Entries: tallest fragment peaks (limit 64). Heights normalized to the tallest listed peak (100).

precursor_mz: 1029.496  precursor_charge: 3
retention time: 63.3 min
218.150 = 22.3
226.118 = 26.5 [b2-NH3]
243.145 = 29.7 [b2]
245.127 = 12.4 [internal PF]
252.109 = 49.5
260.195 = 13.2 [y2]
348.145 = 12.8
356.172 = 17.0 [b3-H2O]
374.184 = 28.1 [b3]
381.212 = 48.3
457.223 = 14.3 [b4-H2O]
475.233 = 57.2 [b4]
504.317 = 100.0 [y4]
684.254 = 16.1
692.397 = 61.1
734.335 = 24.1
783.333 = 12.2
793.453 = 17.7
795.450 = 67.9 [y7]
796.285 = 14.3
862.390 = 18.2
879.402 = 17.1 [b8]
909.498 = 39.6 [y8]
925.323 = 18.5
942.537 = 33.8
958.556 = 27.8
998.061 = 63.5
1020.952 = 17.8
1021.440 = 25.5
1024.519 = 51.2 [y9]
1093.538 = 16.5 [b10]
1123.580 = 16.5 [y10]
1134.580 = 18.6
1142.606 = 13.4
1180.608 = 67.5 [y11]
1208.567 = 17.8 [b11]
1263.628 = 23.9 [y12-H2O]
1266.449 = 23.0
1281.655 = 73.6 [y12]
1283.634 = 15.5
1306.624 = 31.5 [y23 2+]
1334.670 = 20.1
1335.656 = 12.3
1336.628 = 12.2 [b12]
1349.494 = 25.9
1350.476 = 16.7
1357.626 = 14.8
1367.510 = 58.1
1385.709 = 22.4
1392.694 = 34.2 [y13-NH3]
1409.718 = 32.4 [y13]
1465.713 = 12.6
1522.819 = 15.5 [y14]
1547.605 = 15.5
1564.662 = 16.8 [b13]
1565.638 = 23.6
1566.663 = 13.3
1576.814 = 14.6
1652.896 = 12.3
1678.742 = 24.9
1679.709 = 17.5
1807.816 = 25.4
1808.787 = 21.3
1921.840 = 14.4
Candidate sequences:
  NKMTPSGYTLDQC(+125.05)IQTGVDNPGHPFIK (confidence 99%)
Elemental formula: C135H208N36O43S2
Monoisotopic mass: 3085.4637 Da
Order not shown by the fragments: N1-K2, P5-Y8, T9-L10, P21-H23, P24-F25, I26-K27
Apparently also in the isolation window: HNNC(+125.05)MAEC(+125.05)LTPTIYAK (2+, m/z 1029.96): 218.150 y2, 252.109 b2, 381.212 y3, 692.397 y6, 796.285 b6, 925.323 b7, 1134.580 y9, 1334.670 y11, 1367.510 b10, 1465.713 y12, 1921.840 y15

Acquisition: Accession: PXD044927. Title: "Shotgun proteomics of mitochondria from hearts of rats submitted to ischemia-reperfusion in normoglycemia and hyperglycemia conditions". The sample material stems from Rattus norvegicus. Conditions of this sample: material: cardiac mitochondria; treatment: ex vivo ischemia-reperfusion; medium: hyperglycemic Krebs-Henseleit buffer. The proteins had been digested by trypsin. MS used: Q Exactive HF.